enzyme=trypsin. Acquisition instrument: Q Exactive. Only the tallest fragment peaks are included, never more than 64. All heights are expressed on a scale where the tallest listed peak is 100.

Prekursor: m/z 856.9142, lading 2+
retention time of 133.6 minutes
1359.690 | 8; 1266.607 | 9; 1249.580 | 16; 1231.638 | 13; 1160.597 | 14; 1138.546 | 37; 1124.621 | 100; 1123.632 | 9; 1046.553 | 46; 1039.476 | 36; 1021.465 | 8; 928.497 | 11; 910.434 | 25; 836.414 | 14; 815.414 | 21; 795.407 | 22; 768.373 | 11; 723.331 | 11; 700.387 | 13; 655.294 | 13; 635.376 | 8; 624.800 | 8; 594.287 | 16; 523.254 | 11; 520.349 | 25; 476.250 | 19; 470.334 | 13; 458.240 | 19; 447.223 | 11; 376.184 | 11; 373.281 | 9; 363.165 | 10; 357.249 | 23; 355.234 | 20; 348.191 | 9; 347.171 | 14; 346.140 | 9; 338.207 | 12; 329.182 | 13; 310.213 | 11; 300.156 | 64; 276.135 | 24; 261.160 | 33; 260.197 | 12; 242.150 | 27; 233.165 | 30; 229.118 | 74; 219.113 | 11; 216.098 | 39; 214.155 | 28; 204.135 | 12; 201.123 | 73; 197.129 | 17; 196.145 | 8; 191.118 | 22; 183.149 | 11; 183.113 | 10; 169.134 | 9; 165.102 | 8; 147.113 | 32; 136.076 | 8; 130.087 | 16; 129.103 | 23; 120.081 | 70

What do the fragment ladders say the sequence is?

The precursor, m/z 856.9142 with charge state 2+, has neutral mass 1711.814 Da.

y ladder as read from the C-terminus, with water plus a proton (19.018) as the base:
y1 147.113: +128.095 = K
y2 260.197: +113.084 = L/I
y3 373.281: +113.084 = L/I
y4 520.349: +147.068 = F
y5 635.376: +115.027 = D
y6 795.407: +160.031 = C(+57.02)
y7 910.434: +115.027 = D
y8 1039.476: +129.042 = E
y9 1138.546: +99.070 = V
y10 1266.607: +128.061 = Q
Spacing between the final y ion and MH+: 446.21 = residues left unassigned

Stepping through the b ions from the N-terminus, beginning from a proton (1.007):
b2 229.118: +228.111 = perhaps D + L/I, or E + V, or M + P (order unknown)
b3 300.156: +71.038 = A
b4 447.223: +147.067 = F

Combined: <228.111>AFQVEDC(+57.02)DFLLK. These steps give only the mass of each gap. Each L may be isoleucine.

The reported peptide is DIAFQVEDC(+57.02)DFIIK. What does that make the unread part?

228.111 Da is DI, whose residues add up to 228.111.
Calculated mass 1711.813 Da; observed 1711.814 Da.

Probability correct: 0.99
Ion assignments: imm F (120.081), y(1)-H2O+ (129.103), y(1)-NH3+ (130.087), y(1)+ (147.113), internal-AF-CO (191.118), a(2)+ (201.123), internal-AF (219.113), b(2)+ (229.118), internal-FI-CO (233.165), y(2)+ (260.197), internal-FI (261.160), internal-FQ (276.135), b(3)+ (300.156), internal-AFQ (347.171), y(3)+ (373.281), internal-DFI (376.184), b(4)+ (447.223), y(4)+ (520.349), y(10)-H2O++ (624.800), y(5)+ (635.376), y(6)+ (795.407), y(7)+ (910.434), y(8)-H2O+ (1021.465), y(8)+ (1039.476), y(9)+ (1138.546), y(10)-NH3+ (1249.580), y(10)+ (1266.607)